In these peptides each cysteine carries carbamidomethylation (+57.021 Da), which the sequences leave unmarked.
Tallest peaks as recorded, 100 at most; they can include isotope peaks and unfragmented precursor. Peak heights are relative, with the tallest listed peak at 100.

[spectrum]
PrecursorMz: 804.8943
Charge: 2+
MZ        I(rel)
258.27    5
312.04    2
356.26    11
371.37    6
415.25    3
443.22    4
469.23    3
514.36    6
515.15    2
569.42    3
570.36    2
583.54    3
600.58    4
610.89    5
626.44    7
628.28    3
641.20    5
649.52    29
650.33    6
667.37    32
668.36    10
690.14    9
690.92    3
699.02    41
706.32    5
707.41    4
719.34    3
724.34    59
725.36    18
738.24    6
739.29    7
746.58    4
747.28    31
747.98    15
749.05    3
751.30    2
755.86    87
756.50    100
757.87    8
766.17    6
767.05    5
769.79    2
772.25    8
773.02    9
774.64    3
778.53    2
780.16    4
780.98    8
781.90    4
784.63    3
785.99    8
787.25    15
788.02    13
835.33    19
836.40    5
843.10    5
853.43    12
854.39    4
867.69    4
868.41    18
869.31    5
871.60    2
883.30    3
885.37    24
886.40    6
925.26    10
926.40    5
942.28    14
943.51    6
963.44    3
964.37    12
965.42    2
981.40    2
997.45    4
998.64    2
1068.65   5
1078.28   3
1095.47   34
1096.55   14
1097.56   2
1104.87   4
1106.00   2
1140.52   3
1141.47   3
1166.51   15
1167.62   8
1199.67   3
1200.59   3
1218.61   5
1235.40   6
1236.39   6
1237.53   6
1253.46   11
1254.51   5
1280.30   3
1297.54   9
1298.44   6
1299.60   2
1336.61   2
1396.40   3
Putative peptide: IVVMANQEGPTIT(ph)R
Reliability: confident
Not ruled out: none
Modifications: phosphorylation on T13
Chemical formula: C65H114N19O24PS
Calculated mass: 1607.7742 Da
Error: -0.1 ppm
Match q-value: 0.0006
Neutral mass: 1607.774 Da
Ions assigned:
356.26 y2
469.23 y3
667.37 y5
724.34 y6
853.43 y7
981.40 y8
1095.47 y9
1166.51 y10
1297.54 y11
649.52 y11++
699.02 y12++
443.22 b4
514.36 b5
628.28 b6
885.37 b8
942.28 b9
1140.52 b11
1253.46 b12
258.27 y2-H3PO4
371.37 y3-H3PO4
569.42 y5-H3PO4
626.44 y6-H3PO4
706.32 y6-H2O
835.33 y7-H2O
963.44 y8-H2O
964.37 y8-NH3
997.45 y9-H3PO4
1068.65 y10-H3PO4
1199.67 y11-H3PO4
868.41 b8-NH3
1336.61 b13-H3PO4
415.25 a4
755.86 parent-H3PO4++
668.36 y5 isotope
725.36 y6 isotope
854.39 y7 isotope
869.31 b8-NH3 isotope
886.40 b8 isotope
965.42 y8-NH3 isotope
998.64 y9-H3PO4 isotope
1096.55 y9 isotope
1167.62 y10 isotope
1200.59 y11-H3PO4 isotope
1254.51 b12 isotope
1298.44 y11 isotope

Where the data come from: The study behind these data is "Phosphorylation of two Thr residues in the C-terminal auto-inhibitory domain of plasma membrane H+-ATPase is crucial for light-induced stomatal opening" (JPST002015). Species of origin: Arabidopsis thaliana. The protease used was trypsin. Instrument for these spectra: LTQ Orbitrap. Fragment tolerance: 0.5 m/z.